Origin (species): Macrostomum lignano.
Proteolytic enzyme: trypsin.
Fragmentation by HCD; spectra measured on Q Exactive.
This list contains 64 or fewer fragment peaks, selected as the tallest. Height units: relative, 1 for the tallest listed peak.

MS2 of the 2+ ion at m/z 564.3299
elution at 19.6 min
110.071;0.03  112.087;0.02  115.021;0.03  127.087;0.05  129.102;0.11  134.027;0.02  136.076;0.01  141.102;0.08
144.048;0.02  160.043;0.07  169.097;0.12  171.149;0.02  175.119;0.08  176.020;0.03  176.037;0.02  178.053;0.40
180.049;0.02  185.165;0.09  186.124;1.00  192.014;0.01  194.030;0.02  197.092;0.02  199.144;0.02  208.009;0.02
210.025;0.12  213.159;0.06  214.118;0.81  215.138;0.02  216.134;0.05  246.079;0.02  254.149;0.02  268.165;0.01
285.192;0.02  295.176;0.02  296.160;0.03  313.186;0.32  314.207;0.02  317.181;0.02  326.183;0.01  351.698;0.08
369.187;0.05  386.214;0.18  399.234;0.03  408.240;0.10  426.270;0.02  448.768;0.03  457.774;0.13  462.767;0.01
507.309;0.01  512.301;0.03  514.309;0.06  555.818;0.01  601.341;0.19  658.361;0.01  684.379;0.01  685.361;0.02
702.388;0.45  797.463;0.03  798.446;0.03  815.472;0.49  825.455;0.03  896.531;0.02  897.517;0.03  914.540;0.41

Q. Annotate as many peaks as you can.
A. 175.119 [y1 +R], 386.214 [y3 +PN], 514.309 [y4 +K], 601.341 [y5 +S], 702.388 [y6 +T], 351.698 [y6++], 815.472 [y7 +L], 408.240 [y7++], 914.540 [y8 +V], 457.774 [y8++], 507.309 [y9++ +V], 214.118 [b2 +NV], 313.186 [b3 +V], 426.270 [b4 +L], 369.187 [y3-NH3], 684.379 [y6-H2O], 685.361 [y6-NH3], 797.463 [y7-H2O], 798.446 [y7-NH3], 399.234 [y7-H2O++], 896.531 [y8-H2O], 897.517 [y8-NH3], 448.768 [y8-H2O++], 197.092 [b2-NH3], 295.176 [b3-H2O], 296.160 [b3-NH3], 186.124 [a2], 285.192 [a3], 555.818 [prec-NH3++], 171.149 [int VV-CO], 185.165 [int VL-CO], 199.144 [int VV], 213.159 [int VL], 215.138 [int LT], 216.134 [int SK], 314.207 [int VLT], 317.181 [int TSK], 112.087 [imm(R-NH3)]

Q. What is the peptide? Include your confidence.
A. NVVLTSKPNR 99%